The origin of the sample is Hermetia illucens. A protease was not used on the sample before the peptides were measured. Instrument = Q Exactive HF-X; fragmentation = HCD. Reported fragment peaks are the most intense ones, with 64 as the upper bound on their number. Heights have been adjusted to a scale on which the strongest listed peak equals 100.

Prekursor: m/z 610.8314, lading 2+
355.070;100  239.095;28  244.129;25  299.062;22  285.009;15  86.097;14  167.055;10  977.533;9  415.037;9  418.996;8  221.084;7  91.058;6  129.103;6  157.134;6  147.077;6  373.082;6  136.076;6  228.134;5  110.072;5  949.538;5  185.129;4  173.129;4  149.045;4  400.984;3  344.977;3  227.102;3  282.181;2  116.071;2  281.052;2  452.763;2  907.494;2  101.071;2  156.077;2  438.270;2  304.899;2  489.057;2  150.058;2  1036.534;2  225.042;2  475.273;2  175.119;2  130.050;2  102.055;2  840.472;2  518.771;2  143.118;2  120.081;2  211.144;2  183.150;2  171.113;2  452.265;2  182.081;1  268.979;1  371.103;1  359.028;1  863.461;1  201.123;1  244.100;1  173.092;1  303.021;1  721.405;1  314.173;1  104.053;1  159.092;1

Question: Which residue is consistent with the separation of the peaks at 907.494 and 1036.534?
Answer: The separation is 129.040, consistent with glutamate (E) at residue mass 129.043.

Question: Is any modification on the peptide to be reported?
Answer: Nope.

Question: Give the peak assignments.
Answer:
| m/z | ion |
|---|---|
| 147.077 | y1 +Q |
| 244.129 | y2 +P |
| 721.405 | y6 |
| 907.494 | y7 +W |
| 1036.534 | y8 +E |
| 518.771 | y8^2 |
| 185.129 | b2 +AL |
| 314.173 | b3 +E |
| 840.472 | b7 |
| 977.533 | b8 +H |
| 130.050 | y1-NH3 |
| 227.102 | y2-NH3 |
| 157.134 | a2 |
| 949.538 | a8 |
| 86.097 | immonium L/I |
| 101.071 | immonium Q |
| 102.055 | immonium E |
| 110.072 | immonium H |
| 159.092 | immonium W |

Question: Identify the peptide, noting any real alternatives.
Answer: ALEWIRAHPQ
Estimated confidence: very high, 99%
Could also be: none

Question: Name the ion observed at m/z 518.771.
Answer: m/z 518.771 = y8^2; the last 8 residues (EWIRAHPQ), charge 2+.

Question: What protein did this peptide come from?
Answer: Uncharacterized protein (HERILL_LOCUS5471, A0A7R8UKB6), residues 104 to 113; number of other genes with the same peptide: 1.

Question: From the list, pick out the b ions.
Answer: b2, b3, b7 and b8.